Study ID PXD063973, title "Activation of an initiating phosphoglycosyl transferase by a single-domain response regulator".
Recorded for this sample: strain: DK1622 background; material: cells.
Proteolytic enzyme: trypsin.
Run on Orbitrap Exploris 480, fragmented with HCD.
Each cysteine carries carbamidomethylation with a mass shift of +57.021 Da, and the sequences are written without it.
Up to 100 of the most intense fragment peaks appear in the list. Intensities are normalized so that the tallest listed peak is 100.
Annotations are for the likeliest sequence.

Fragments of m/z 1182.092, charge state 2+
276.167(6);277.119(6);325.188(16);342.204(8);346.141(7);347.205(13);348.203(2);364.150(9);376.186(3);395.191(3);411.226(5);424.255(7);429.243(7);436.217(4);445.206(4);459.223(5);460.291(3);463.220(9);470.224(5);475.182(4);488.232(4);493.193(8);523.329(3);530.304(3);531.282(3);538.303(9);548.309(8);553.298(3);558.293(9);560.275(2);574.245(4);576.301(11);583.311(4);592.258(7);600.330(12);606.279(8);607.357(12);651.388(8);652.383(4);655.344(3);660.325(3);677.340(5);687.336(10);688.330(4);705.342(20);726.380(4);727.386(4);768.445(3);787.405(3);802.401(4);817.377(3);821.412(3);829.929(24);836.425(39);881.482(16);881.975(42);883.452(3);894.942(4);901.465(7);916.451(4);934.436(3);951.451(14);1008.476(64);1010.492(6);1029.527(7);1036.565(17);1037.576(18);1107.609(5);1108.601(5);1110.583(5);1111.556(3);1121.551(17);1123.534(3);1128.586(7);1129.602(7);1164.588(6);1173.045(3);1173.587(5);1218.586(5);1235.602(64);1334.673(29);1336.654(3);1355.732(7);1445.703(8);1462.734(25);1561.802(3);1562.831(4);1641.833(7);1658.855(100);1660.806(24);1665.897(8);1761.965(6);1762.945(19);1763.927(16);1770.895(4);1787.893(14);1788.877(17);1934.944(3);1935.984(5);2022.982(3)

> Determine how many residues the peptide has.
A total of 22 residues.

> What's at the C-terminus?
R, that is, arginine.

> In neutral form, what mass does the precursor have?
2362.169 Da, where the mass equals 2 times (m/z − 1.00728).

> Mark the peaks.
y2 +TR	276.17
y3 +A	347.21
y4 +L	460.29
y5 +F	607.36
y8 +GGD	836.43
y9 +N(deam)	951.45
y10 +G	1008.48
y11 +I	1121.55
y12 +N	1235.60
y13 +V	1334.67
y14 +Q	1462.73
y15 +V	1561.80
y16 +P	1658.86
y16 2+	829.93
y17 +E	1787.89
y18 +F	1934.94
b3 +VLE	342.20
b5 +SF	576.30
b6 +E	705.34
b7 +P	802.40
b8 +V	901.47
b9 +Q	1029.53
b10 +V	1128.59
b12 +NI	1355.73
b16	1641.83
y9-NH3	934.44
y12-NH3	1218.59
y14-NH3	1445.70
y16-NH3 2+	821.41
y17-NH3	1770.90
b4-H2O	411.23
b5-H2O	558.29
b6-H2O	687.34
b8-H2O	883.45
b10-H2O	1110.58
b10-NH3	1111.56
a5	548.31
parent-NH3 2+	1173.59
FE internal	277.12
PVQ internal	325.19
ESF-H2O internal	346.14
ESF internal	364.15
DFL internal	376.19
PVQV internal	424.26
ESFE internal	493.19
PVQVN internal	538.30
PVQVNI internal	651.39

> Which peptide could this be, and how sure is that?
VLESFEPVQVNIGN(deam)GGDFLATR
Est. probability: 0.99

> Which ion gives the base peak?
Peak m/z 1658.855 -> y16: the last 16 residues (PVQVNIGNGGDFLATR), charge 1+.

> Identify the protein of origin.
Polyketide synthase type I (MXAN_3621, Q1D6B5), residues 177 to 198.

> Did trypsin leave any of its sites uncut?
None.